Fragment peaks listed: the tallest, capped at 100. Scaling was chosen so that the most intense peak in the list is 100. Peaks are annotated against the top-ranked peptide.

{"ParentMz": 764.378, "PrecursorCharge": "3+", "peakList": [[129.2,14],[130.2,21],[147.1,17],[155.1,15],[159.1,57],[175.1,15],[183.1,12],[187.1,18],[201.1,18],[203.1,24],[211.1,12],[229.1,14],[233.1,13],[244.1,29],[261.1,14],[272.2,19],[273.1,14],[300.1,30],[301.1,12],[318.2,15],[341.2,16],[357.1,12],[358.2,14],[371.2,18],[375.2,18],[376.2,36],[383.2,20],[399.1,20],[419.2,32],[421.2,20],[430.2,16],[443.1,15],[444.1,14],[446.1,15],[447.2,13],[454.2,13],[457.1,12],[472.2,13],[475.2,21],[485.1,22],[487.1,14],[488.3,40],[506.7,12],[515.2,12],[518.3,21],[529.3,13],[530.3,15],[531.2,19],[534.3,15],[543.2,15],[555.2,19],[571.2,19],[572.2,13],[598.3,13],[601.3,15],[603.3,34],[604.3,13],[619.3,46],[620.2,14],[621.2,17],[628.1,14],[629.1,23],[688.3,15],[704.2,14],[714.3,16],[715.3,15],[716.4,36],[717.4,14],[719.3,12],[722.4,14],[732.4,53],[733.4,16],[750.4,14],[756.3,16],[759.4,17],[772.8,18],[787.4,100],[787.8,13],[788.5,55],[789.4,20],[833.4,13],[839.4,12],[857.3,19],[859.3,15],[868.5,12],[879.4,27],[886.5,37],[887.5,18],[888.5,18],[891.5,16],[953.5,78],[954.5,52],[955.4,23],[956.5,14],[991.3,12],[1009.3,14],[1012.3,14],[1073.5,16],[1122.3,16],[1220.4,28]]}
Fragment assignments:
175.1: y1 +R
375.2: y3 +LS
488.3: y4 +I
603.3: y5 +D
716.4: y6 +L
787.4: y7 +A
886.5: y8 +V
300.1: b2 +WL
399.1: b3 +V
571.2: b5 +GD
759.4: b7 +ST
244.1: y2-H2O
357.1: y3-H2O
358.2: y3-NH3
868.5: y8-H2O
272.2: a2
543.2: a5
601.3: y10^2 or b11-H2O^2
159.1: immonium W
604.3: y5 M+1
717.4: y6 M+1
887.5: y8 M+1
Matches: {"WLVGDSTDSEEWVALDILSR": 0.99}
PTMs: none; Elemental formula: C102H155N25O35; Calculated mass: 2290.1117 Da; Cleavages seen: 11 of 19; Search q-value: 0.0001; Source protein: Peptidase M16C associated (Tery_1179, Q116N7); Position in protein: 299-318; Protein's organism: Trichodesmium erythraeum; Neutral mass: 2290.112 Da

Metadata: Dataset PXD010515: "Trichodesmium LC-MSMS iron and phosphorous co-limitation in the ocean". Sample organism: Trichodesmium erythraeum IMS101. The enzyme used for digestion was trypsin. Measured on Orbitrap Fusion. Fragments were measured at unit resolution, so match them within 0.5 m/z.